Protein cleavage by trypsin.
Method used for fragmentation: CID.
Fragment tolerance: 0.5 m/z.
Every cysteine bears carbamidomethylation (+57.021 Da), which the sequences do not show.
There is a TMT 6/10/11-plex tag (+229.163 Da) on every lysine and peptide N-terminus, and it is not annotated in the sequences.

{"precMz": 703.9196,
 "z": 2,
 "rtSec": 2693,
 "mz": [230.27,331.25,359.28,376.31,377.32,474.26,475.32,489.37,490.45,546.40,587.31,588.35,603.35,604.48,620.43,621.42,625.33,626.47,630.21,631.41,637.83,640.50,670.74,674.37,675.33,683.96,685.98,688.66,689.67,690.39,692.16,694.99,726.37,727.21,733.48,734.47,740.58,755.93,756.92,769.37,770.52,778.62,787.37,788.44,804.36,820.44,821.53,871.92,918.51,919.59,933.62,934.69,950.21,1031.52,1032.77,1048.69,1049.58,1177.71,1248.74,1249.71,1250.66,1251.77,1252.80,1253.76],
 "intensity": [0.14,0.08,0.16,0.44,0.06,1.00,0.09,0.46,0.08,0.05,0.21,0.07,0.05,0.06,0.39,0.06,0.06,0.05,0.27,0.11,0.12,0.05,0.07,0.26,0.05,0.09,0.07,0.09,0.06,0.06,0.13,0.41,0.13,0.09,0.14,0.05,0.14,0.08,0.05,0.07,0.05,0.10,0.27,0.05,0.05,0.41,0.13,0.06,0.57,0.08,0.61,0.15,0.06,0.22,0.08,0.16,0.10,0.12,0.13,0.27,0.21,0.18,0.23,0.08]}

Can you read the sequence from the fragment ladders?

In neutral form, the 2+ precursor at m/z 703.9196 has a mass of 1405.825 Da.

y ions, from the C-terminus, starting at water plus a proton (19.018):
y1 376.31: +357.29 = K(+229.16)
y2 489.37: +113.06 = L/I
y3 620.43: +131.06 = M
y4 733.48: +113.05 = L/I
y5 820.44: +86.96 = S
y6 933.62: +113.18 = L/I
y7 1048.69: +115.07 = D
Last y ion to whole peptide (MH+): 358.14 = E with the terminal +229.16

Reading from the N-terminal end, the b series starts at a proton (1.007):
b2 474.26: +473.25 = perhaps D + E, or F + P, or L/I + M, or M(+15.99) + P, after taking off the terminal +229.16 (order unknown)
b3 587.31: +113.05 = L/I
b4 674.37: +87.06 = S
b5 787.37: +113.00 = L/I
b6 918.51: +131.14 = M
b7 1031.52: +113.01 = L/I
Last b -> MH+ - H2O (whole peptide): 357.30 = K(+229.16)

The matched peptide is EDISIMIK, calculated mass 1405.826 Da. The masses do not tell L from I, so that choice is not read from the ladders.

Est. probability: 0.99
Labelled peaks:
474.26: b(2)+
933.62: y(6)+
918.51: b(6)+
489.37: y(2)+
376.31: y(1)+
694.99: parent-H2O++
820.44: y(5)+
620.43: y(3)+
787.37: b(5)+
674.37: b(4)+
1031.52: b(7)+
587.31: b(3)+
1048.69: y(7)+
359.28: b(1)+ or y(1)-NH3+
934.69: y(6)+ iso1
733.48: y(4)+
821.53: y(5)+ iso1
1049.58: y(7)+ iso1
475.32: b(2)+ iso1
919.59: b(6)+ iso1
490.45: y(2)+ iso1
331.25: a(1)+
769.37: b(5)-H2O+
588.35: b(3)+ iso1
377.32: y(1)+ iso1
621.42: y(3)+ iso1
788.44: b(5)+ iso1
734.47: y(4)+ iso1
603.35: y(3)-NH3+
675.33: b(4)+ iso1